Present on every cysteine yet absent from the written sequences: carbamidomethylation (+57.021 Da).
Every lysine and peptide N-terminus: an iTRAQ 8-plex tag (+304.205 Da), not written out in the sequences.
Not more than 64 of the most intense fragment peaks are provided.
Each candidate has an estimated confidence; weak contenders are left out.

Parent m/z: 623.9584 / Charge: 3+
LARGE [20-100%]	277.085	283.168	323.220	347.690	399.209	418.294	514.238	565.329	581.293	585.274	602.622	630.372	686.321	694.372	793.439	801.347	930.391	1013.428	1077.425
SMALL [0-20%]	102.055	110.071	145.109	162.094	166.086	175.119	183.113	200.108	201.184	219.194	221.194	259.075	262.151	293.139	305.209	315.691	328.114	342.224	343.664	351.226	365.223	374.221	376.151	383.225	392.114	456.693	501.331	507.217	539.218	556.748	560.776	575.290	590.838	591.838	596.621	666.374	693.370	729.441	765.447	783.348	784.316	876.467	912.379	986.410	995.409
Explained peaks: y(1) +R 175.119 | y(2) +S 262.151 | y(3) +H 399.209 | y(3)++ 200.108 | y(4) +D 514.238 | y(5) +A 585.274 | y(5)++ 293.139 | y(6) +T 686.321 | y(6)++ 343.664 | y(7) +D 801.347 | y(8) +E 930.391 | y(9) +M[Oxidation] 1077.425 | y(9)++ 539.218 | b(1) +L 418.294 | b(2) +M[Oxidation] 565.329 | b(3) +E 694.372 | b(4) +V 793.439 | y(7)-NH3 784.316 | y(8)-H2O 912.379 | y(8)-H2O++ 456.693 | y(9)-CH4SO 1013.428 | y(9)-CH4SO++ 507.217 | b(2)-CH4SO 501.331 | b(3)-CH4SO 630.372 | b(4)-CH4SO 729.441 | a(3) 666.374 | a(4) 765.447 | precursor-CH4SO+++ 602.622 | int M[Oxidation]E-H2O 259.075 | int M[Oxidation]E 277.085 | int M[Oxidation]EV 376.151 | int M[Oxidation]ED 392.114 | imm. E 102.055 | imm. H 110.071
Proposed sequence: LM[Oxidation]EVM[Oxidation]EDTADHSR (prob. 0.99)
Modifications: oxidation on M2 and oxidation on M5
Error: -0.9 ppm
Explained intensity: 73%
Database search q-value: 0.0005
From protein: Clathrin heavy chain (CHC, B7G4Y3)
Position in protein: 1432-1444
Precursor neutral mass: 1868.853 Da
Residues the ladder does not order: none

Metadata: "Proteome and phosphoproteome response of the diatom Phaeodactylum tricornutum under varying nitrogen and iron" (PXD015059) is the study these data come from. Sample from Phaeodactylum tricornutum. Sample details: material: cells. Enzymatic digestion was performed using trypsin. The spectra were recorded on LTQ Orbitrap Velos.